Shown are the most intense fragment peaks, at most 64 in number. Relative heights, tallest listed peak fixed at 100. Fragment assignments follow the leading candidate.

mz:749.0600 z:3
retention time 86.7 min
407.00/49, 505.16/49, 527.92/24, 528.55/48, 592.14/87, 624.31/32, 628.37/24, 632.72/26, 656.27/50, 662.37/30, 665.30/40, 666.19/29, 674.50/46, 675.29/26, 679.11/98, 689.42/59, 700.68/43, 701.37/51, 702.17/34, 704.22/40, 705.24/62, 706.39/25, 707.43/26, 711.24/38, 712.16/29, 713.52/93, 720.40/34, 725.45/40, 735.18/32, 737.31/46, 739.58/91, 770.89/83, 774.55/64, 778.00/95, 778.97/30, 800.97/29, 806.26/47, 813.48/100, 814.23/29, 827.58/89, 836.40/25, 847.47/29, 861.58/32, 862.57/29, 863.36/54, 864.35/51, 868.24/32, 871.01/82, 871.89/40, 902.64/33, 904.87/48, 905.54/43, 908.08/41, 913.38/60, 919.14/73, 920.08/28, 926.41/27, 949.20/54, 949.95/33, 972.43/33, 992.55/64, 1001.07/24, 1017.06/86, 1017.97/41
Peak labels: 827.58 is b15++; 592.14 is y5; 770.89 is b14++; 871.01 is b16++; 705.24 is y6; 689.42 is b13++; 505.16 is y4; 868.24 is y7; 706.39 is y6 M+1
Hits: {"VPLILGSPEDVQEYLSCVQR": "85%"}
Monoisotopic mass: 2244.1460 Da | Error: +5.4 ppm | Cleavages seen: 4 of 19 | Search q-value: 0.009 | Observed mass: 2244.158 Da | Stretches of unproven order: V1-E13, C17-R20

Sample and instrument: Protease used: trypsin. Method used for fragmentation: CID. Fragment m/z values are accurate only to about 0.5.